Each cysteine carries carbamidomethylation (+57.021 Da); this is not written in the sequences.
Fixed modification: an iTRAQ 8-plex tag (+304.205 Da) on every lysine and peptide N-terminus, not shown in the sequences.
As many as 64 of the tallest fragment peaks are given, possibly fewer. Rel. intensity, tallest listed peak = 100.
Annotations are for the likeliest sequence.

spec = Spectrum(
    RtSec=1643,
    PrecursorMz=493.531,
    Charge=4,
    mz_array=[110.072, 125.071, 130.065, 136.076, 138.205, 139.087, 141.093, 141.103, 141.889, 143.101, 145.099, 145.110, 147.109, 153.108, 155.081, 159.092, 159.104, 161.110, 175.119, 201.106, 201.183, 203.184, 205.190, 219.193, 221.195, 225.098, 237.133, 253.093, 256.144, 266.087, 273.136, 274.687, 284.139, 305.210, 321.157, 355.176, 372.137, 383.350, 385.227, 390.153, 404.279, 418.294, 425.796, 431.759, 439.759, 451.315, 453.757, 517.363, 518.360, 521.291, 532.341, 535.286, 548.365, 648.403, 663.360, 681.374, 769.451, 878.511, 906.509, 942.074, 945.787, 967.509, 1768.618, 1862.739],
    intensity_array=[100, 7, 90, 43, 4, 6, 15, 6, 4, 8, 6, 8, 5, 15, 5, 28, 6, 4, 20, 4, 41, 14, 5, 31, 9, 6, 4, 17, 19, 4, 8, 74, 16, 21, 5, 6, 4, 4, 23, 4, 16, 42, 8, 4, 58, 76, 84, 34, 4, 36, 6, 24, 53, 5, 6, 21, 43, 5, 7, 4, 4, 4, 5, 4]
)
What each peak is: 451.315 [y1 +K], 548.365 [y2 +P], 274.687 [y2^2+], 418.294 [b1 +I], 517.363 [b2 +V], 769.451 [b4 +HD], 385.227 [b4^2+], 906.509 [b5 +H], 453.757 [b5^2+], 535.286 [b6^2+ +Y], 878.511 [a5], 225.098 [int. HD-28], 237.133 [int. VH], 253.093 [int. HD], 256.144 [int. PW-28], 284.139 [int. PW], 355.176 [int. PWA], 390.153 [int. HDH], 110.072 [immonium H], 136.076 [immonium Y], 159.092 [immonium W], 305.210 [intact tag]
Candidate sequences:
  IVHDHYPWAPK - confident
Chemical formula: C80[13C]14H139N23[15N]2O21
Calculated mass: 1970.0988 Da
Cleavages seen: 7 of 10
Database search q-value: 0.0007
Protein match: Uncharacterized protein (PCOR1329_LOCUS80409, A0ABN9XW87)
Location: 57-67
Observed mass: 1970.095 Da

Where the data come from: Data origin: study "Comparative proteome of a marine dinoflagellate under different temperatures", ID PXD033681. The material is from Prorocentrum donghaiense. The sample: material: cells; medium: K medium in filtered seawater (30 psu); itraq mix: 19, 22, 25 and 28 °C, two biological replicates each. The enzyme used for digestion was trypsin. Acquisition details: instrument Q Exactive, fragmentation HCD.